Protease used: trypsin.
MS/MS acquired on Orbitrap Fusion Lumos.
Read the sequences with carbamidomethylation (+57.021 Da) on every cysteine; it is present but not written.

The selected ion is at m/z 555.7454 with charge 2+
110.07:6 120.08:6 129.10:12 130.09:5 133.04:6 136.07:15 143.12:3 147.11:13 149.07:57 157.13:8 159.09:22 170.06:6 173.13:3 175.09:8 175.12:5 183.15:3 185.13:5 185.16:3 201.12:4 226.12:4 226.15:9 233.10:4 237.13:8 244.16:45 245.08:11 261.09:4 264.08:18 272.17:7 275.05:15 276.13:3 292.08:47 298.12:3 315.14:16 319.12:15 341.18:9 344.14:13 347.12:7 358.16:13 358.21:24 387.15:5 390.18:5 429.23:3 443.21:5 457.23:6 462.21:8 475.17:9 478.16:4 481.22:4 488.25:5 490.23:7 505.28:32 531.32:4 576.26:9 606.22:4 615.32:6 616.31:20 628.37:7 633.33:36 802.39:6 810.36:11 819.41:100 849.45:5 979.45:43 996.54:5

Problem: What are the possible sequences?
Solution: MCWQFNPK
Estimated probability: 99%

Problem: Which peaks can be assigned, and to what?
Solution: y1 (147.11), y2 (244.16), y3 (358.21), y4 (505.28), y5 (633.33), y6 (819.41), y7 (979.45), y7²⁺ (490.23), b2 (292.08), b3 (478.16), b4 (606.22), y1-H2O (129.10), y1-NH3 (130.09), y2-H2O (226.15), y3-NH3 (341.18), y4-NH3 (488.25), y5-NH3 (616.31), y6-NH3 (802.39), a2 (264.08), int QF (276.13), int WQ (315.14), int CW-CO (319.12), int CW (347.12), int QFN (390.18), int WQF (462.21), int CWQ (475.17), int WQFN (576.26), Imm-F (120.08), Imm-C(cam) (133.04), Imm-W (159.09)

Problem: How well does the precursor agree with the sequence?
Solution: Theory gives m/z 555.7466; the error is then -2.2 ppm.

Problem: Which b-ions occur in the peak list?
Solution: b2, b3 and b4.